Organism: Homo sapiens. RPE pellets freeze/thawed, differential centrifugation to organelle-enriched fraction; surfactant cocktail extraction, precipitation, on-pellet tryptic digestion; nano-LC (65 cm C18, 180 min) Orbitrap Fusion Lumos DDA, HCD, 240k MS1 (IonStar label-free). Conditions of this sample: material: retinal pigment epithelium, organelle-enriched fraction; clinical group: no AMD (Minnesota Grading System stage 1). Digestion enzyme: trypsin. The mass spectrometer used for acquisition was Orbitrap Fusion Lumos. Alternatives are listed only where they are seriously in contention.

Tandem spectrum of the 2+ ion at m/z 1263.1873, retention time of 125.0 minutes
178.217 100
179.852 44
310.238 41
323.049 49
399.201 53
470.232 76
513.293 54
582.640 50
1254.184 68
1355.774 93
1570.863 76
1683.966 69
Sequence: EGQELTALLNTPHIQALLLAHDK
Confidence: 0.60
Other contenders: -
Peak annotations: {"399.20": "y(3)", "470.23": "y(4)", "1254.18": "prec-H2O 2+", "1355.77": "y(12)", "1570.86": "y(14)", "1683.97": "y(15)"}